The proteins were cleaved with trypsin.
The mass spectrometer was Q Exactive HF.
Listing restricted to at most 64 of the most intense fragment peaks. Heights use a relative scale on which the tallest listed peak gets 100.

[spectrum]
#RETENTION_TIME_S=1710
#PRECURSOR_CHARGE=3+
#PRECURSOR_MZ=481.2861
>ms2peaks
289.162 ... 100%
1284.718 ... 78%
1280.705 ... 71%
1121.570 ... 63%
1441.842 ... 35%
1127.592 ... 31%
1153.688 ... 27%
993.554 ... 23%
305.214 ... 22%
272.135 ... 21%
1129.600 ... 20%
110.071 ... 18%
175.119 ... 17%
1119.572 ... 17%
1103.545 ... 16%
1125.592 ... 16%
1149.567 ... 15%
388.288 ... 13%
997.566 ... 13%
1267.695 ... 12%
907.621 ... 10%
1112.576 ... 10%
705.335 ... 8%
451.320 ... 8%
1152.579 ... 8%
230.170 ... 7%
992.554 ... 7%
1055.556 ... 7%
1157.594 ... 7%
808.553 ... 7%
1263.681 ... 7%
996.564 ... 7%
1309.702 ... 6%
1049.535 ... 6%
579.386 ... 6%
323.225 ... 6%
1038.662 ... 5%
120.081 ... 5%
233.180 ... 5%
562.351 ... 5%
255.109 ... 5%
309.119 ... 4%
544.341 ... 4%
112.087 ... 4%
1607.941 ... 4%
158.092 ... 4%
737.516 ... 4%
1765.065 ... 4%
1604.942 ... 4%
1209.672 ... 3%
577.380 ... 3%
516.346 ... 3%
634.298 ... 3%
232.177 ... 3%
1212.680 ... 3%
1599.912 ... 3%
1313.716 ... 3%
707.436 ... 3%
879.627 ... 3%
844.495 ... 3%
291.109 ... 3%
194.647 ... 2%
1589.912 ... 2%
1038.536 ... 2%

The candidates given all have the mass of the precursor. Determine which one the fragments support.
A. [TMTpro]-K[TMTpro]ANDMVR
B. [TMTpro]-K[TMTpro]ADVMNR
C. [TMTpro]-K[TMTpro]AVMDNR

It is C, [TMTpro]-K[TMTpro]AVMDNR.

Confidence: 0.99
Explained peaks: 112.087 -> R-17 immonium | 158.092 -> y1-17 | 175.119 -> y1 | 272.135 -> y2-17 | 289.162 -> y2 | 305.214 -> intact tag | 634.298 -> y5 | 705.335 -> y6 | 737.516 -> b1 | 808.553 -> b2 | 879.627 -> a3 | 907.621 -> b3 | 1038.662 -> b4 | 1153.688 -> b5 | 1441.842 -> precursor